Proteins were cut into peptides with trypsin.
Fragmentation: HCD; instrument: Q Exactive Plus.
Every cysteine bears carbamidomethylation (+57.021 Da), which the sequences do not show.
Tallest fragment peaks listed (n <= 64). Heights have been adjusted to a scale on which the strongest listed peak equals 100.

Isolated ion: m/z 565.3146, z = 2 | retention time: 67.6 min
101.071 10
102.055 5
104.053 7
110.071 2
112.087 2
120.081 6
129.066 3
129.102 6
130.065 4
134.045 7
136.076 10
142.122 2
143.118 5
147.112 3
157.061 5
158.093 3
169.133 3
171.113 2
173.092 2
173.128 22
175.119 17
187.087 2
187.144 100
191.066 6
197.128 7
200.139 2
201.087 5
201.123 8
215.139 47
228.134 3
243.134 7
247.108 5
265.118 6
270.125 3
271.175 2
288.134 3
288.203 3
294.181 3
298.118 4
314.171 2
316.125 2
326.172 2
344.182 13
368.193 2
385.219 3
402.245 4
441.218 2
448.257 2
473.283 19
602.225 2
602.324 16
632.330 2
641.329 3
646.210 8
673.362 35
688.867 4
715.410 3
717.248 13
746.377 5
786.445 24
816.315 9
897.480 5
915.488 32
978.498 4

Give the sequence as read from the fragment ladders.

The precursor sits at m/z 565.3146 with charge 2+, so the neutral mass is 1128.615 Da.

y ladder (C-terminus first), start = water + proton (19.018):
y1 175.119: +156.101 = R
y2 288.203: +113.084 = L/I
y3 402.245: +114.042 = N
y4 473.283: +71.038 = A
y5 602.324: +129.041 = E
y6 673.362: +71.038 = A
y7 786.445: +113.083 = L/I
y8 915.488: +129.043 = E
Subtract the last y ion from the whole peptide (MH+): 214.13 = a gap that may be L/I + T (this step gives no order)

Reading the b ions from the N-terminus, with a proton (1.007) as the start:
b2 215.139: +214.132 = a gap that may be L/I + T (this step gives no order)
b3 344.182: +129.043 = E

That gives [gap 214.132]ELAEANLR; these steps do not settle the rest. Mass does not tell L from I, so L stands for either.

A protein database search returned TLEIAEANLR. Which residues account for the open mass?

Gap 214.132 -> TL (214.132)
The peptide's calculated mass is 1128.614 Da.

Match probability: 99%
Peaks accounted for: 175.119 [y1 +R], 288.203 [y2 +L], 402.245 [y3 +N], 473.283 [y4 +A], 602.324 [y5 +E], 673.362 [y6 +A], 786.445 [y7 +I], 915.488 [y8 +E], 215.139 [b2 +TL], 344.182 [b3 +E], 158.093 [y1-NH3], 271.175 [y2-NH3], 385.219 [y3-NH3], 897.480 [y8-H2O], 197.128 [b2-H2O], 326.172 [b3-H2O], 187.144 [a2], 173.092 [internal AE-CO], 200.139 [internal NL-CO], 201.087 [internal AE], 228.134 [internal NL], 243.134 [internal LE], 314.171 [internal EIA], 102.055 [imm. E], 112.087 [imm. R-NH3]